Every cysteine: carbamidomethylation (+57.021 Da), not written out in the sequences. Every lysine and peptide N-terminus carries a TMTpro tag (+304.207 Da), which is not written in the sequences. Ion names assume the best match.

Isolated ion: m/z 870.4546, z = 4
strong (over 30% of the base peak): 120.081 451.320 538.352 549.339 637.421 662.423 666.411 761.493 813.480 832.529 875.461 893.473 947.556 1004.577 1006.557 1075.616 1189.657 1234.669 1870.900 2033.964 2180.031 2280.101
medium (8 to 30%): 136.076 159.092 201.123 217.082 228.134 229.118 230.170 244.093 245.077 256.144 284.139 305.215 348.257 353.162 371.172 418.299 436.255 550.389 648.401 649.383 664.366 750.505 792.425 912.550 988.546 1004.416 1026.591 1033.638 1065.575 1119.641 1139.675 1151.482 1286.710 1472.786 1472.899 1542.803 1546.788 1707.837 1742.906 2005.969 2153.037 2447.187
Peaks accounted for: y1 at 451.32 | y2 at 538.35 | y3 at 666.41 | y4 at 813.48 | y5 at 912.55 | y6 at 1026.59 | y7 at 1139.68 | b1 at 436.26 | b2 at 549.34 | b3 at 662.42 | b4 at 761.49 | b5 at 832.53 | b6 at 947.56 | b7 at 1004.58 | b8 at 1075.62 | b9 at 1189.66 | b10 at 1286.71 | b11 at 1472.79 | y3-H2O at 648.40 | y3-NH3 at 649.38 | b12-NH3 at 1542.80 | b14-NH3 at 1742.91 | internal-SI at 201.12 | internal-LN at 228.13 | internal-ADG at 244.09 | internal-PW-CO at 256.14 | internal-PW at 284.14 | internal-PWS-H2O at 353.16 | internal-PWS at 371.17 | imm F at 120.08 | imm W at 159.09 | intact tag at 305.22
Rank 1: MLIVADGANPWSISSCDAFLNVFQSK - 0.99
Modifications: only the fixed ones; Chemical formula: C144[13C]14H246N34[15N]4O45S2; Calculated monoisotopic mass: 3477.7922 Da; Matched intensity: 61%; Backbone bonds with an ion: 18 of 25; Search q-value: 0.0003; Precursor neutral mass: 3477.789 Da

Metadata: Sample species: Rattus norvegicus. Recorded for this sample: material: hippocampus; time: aged (70 weeks old at start); tmt mix: ethanol gavage and water gavage rats; fraction: 18. Protein digestion was performed with trypsin. Run on Q Exactive HF.